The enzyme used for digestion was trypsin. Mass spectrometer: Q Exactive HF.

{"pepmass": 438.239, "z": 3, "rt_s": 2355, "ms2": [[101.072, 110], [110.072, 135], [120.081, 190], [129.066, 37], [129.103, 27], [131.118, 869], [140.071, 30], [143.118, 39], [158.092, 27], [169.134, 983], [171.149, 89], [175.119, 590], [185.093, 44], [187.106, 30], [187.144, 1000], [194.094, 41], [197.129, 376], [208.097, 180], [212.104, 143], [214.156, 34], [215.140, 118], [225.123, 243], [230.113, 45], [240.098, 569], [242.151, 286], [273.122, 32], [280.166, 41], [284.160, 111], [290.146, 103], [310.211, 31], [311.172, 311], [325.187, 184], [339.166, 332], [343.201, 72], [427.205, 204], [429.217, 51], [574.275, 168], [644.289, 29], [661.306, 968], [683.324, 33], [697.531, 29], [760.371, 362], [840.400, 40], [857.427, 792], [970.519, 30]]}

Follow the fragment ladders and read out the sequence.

In neutral form, the 3+ precursor at m/z 438.239 has a mass of 1311.695 Da.

y series (read from the C-terminus; start 19.018, water plus a proton):
y1 175.119: +156.101 = R
y2 290.146: +115.027 = D
y3 427.205: +137.059 = H
y4 574.275: +147.070 = F
y5 661.306: +87.031 = S
y6 760.371: +99.065 = V
y7 857.427: +97.056 = P
y8 970.519: +113.092 = L/I
Mass difference, last y ion to MH+: 342.18 = a gap that could be R + W

The b series is read from the N-terminus and starts from a proton (1.007):
b2 242.151: +241.144 = a gap that could be L/I + Q
b3 343.201: +101.050 = T

Putting the steps together: {241.144}TLPVSFHDR. This is not a full sequence. L stands for leucine or isoleucine, which have the same mass.

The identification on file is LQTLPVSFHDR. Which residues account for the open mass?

LQ weighs 241.143, for the gap of 241.144.
Total: 1311.694 Da calculated, 1311.695 Da from the precursor.

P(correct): 0.99
Annotated peaks:
- 101.072: imm. Q
- 110.072: imm. H
- 120.081: imm. F
- 158.092: y1-NH3
- 169.134: internal PV-CO
- 175.119: y1
- 187.106: internal VS
- 187.144: internal TL-CO
- 197.129: internal PV
- 212.104: internal QT-H2O
- 214.156: a2
- 215.140: internal TL
- 225.123: b2-NH3
- 230.113: internal QT
- 242.151: b2
- 273.122: y2-NH3
- 284.160: internal PVS
- 290.146: y2
- 310.211: internal LPV
- 325.187: b3-H2O
- 343.201: b3
- 427.205: y3
- 429.217: y7^2
- 574.275: y4
- 661.306: y5
- 760.371: y6
- 840.400: y7-NH3
- 857.427: y7
- 970.519: y8